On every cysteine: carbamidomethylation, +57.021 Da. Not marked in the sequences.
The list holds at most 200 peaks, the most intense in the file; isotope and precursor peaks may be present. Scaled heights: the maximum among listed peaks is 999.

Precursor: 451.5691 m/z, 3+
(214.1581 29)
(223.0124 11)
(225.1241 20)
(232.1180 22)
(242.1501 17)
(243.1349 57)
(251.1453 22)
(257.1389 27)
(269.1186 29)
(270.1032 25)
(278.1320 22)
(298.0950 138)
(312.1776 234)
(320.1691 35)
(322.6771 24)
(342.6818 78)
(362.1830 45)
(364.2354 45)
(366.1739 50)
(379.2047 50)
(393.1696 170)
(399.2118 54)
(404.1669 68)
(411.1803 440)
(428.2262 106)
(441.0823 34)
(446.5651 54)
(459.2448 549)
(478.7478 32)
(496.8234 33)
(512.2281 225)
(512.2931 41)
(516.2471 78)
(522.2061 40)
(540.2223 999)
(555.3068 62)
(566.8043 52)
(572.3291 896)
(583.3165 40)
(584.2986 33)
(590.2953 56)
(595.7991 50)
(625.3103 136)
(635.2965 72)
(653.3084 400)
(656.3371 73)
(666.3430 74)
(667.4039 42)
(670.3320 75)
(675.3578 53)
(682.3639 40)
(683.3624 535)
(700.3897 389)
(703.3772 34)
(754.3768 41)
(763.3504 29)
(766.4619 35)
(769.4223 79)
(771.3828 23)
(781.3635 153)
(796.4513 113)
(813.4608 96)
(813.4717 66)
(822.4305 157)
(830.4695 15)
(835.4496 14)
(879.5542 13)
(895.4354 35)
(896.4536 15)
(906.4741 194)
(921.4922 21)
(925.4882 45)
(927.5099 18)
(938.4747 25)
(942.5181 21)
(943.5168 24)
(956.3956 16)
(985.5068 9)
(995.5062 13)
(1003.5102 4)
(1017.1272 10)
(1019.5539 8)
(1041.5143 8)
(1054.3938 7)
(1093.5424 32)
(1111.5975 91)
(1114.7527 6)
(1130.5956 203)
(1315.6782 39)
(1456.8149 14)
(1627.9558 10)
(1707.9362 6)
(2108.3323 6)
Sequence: HCLELQLFHR - firm, 99%
Calculated mass: 1351.6819 Da; Precursor error: +2.6 ppm; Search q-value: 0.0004; Source protein: Spectrin alpha chain, non-erythrocytic 1 (Sptan1, P16546); Protein positions: 1443-1452; Species: Mus musculus; Observed mass: 1351.685 Da; Peptide ends: one end was not made by the enzyme; Order not fixed by the main ion series: H1-C2, H9-R10
Peak assignments:
540.2223	b(4)
572.3291	y(4)
459.2448	y(3)
683.3624	y(5)-NH3
411.1803	b(3)
653.3084	b(5)
700.3897	y(5)
312.1776	y(2)
512.2281	a(4)
393.1696	b(3)-H2O
781.3635	b(6)
298.0950	b(2)
625.3103	a(5)
796.4513	y(6)-NH3
516.2471	internal-CLEL
635.2965	b(5)-H2O
813.4717	y(6)
555.3068	y(4)-NH3
243.1349	internal-LE
925.4882	y(7)-NH3
522.2061	b(4)-H2O
763.3504	b(6)-H2O
270.1032	a(2)
943.5168	y(7)+i
942.5181	y(7)
225.1241	internal-LE-H2O
242.1501	internal-LQ
1041.5143	b(8)

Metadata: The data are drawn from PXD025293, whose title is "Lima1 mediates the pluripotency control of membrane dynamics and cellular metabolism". The sample was obtained from Mus musculus. The study examines the role of Lima1 in mouse embryos and pluripotent stem cells, including its control by the naive pluripotency circuit and its function in membrane blebbing and mitochondrial energetics. This proteomics dataset identifies potential Lima1 interactors by proximity-dependent biotinylation followed by enrichment of biotinylated peptides. Sample details: treatment: proximity-dependent biotinylation of Lima1 interactors; extract: anti-biotin antibody enrichment of biotinylated peptides. The peptides come from proteins digested with trypsin. Recorded on timsTOF Pro. Fragment m/z values are singly charged equivalents where a charge could be assigned, and as recorded otherwise.